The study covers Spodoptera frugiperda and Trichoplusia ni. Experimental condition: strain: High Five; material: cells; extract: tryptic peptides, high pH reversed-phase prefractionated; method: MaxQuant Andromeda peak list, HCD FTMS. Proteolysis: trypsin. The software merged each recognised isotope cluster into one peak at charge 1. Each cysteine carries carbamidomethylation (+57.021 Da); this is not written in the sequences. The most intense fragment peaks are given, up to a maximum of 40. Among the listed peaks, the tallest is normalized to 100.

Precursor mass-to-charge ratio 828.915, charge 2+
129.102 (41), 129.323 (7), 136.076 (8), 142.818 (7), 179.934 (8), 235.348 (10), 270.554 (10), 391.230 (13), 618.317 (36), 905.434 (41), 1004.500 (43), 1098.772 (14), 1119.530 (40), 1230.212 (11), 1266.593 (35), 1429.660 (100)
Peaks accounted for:
136.08: Y immonium
391.23: b3
618.32: y6
905.43: y9
1004.50: y10
1119.53: y11
1266.59: y12
1429.66: y13
Likeliest peptide: KVYFDVTADGESLGR
Assignment confidence: fairly confident
PTMs: none
Bonds covered: 6 of 14
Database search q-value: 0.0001
Protein match: Peptidyl-prolyl cis-trans isomerase (LOC113501931, A0A7E5WEB6)
Protein positions: 43-57
Species: Trichoplusia ni
Stretches of unproven order: K1-V2, T7-D9, G10-R15